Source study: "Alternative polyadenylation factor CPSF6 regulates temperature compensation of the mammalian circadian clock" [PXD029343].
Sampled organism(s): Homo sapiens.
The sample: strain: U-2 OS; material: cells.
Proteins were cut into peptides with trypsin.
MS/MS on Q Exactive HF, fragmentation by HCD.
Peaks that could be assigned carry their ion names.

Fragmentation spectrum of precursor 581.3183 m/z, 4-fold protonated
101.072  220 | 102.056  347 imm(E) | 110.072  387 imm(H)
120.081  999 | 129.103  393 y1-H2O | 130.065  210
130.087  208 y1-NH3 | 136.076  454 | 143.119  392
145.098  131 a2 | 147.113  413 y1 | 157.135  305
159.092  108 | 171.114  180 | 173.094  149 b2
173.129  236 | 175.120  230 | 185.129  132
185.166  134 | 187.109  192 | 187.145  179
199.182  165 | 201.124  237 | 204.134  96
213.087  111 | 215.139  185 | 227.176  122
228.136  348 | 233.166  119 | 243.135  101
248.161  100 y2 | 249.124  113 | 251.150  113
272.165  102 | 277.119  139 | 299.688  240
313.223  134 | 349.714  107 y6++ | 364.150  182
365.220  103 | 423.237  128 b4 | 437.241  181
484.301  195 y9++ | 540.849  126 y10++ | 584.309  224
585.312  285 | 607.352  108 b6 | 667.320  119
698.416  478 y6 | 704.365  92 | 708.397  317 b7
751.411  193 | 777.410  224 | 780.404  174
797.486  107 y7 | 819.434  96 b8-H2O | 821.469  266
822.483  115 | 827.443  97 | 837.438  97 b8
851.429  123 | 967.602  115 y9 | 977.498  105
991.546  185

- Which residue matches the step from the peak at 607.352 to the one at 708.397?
  The residue matching the gap of 101.045 is threonine (T), residue mass 101.048.

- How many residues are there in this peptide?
  Its length is 21 residues.

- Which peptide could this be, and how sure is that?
  TALHLATEM[Oxidation]EELGLVTHLVTK [99%]